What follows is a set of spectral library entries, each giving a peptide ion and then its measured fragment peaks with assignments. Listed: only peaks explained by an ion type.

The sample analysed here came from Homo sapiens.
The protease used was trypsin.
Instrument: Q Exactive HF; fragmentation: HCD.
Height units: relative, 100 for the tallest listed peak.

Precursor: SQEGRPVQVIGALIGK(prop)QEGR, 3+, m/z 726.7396
175.1195	28.2 y1+
216.0981	10.4 b2+
242.1507	8.9 int. GK(prop)
422.2400	7.7 y7++
441.7270	27.8 b8++
489.2427	13.7 y4+
491.2596	20.5 b9++
533.7995	8.1 y10-H2O++
539.2806	7.0 b10-NH3++
576.3165	15.9 b11++
611.8301	13.9 b12++
673.3669	14.5 y5+
730.3845	100.0 y6+
843.4742	57.3 y7+
882.4485	16.8 b8+
956.5532	17.5 y8+
981.5070	14.8 b9+
1084.6226	61.0 y10+
1222.6460	10.9 b12+
1335.7502	11.1 b13+
ID confidence: 90%

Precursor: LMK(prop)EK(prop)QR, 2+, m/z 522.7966
84.0449	2.5 immonium E-H2O
86.0973	57.3 immonium L/I
101.0714	1.9 immonium Q
104.0535	14.5 immonium M
112.0870	4.5 immonium R-NH3
158.0927	11.4 y1-NH3+
175.1194	35.7 y1+
217.1376	56.2 a2+
245.1295	11.3 b2+
296.1603	8.9 int. K(prop)E-H2O
303.1771	8.4 y2+
313.1867	2.1 int. K(prop)Q
314.1712	4.5 int. K(prop)E
316.1690	7.2 int. MK(prop)
391.7300	1.7 y5-H2O++
392.2257	2.0 y5-NH3++
400.7350	26.1 y5++
429.2532	9.3 b3+
445.2126	2.5 int. MK(prop)E
457.2510	4.5 y6-H2O++
457.7472	2.0 y6-NH3++
466.2570	21.8 y6++
470.2734	2.6 y3-NH3+
487.3005	23.9 y3+
498.2907	3.0 int. K(prop)EK(prop)
513.7953	4.3 precursor-H2O++
598.3292	4.1 y4-H2O+
599.3168	3.2 y4-NH3+
616.3423	59.7 y4+
782.4601	1.8 y5-H2O+
783.4299	3.5 y5-NH3+
800.4641	100.0 y5+
914.4784	1.8 y6-NH3+
931.5085	26.7 y6+
ID confidence: 90%

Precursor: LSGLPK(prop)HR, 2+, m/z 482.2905
70.0661	6.0 immonium P
86.0973	71.6 immonium L/I
110.0719	2.2 immonium H
112.0875	2.1 immonium R-NH3
143.1181	8.1 int. GL-CO
171.1137	1.4 int. GL
173.1290	20.1 a2+
175.1194	16.3 y1+
183.1133	3.6 b2-H2O+
201.1240	13.3 b2+
230.1501	2.7 a3+
240.1347	36.4 b3-H2O+
258.1453	22.7 b3+
282.1828	2.1 int. PK(prop)
295.1537	1.8 y2-NH3+
297.1802	36.9 y4++
312.1788	5.8 y2+
343.2350	16.7 a4+
353.7231	2.8 y5++
371.2299	1.6 b4+
382.2323	3.3 y6++
419.2426	1.5 int. PK(prop)H
425.7489	12.9 y7++
473.2828	1.6 precursor-H2O++
496.2986	4.1 y3+
575.3402	1.3 y4-H2O+
576.3261	4.6 y4-NH3+
593.3530	100.0 y4+
706.4406	2.7 y5+
763.4603	23.7 y6+
850.4909	19.4 y7+
ID confidence: 90%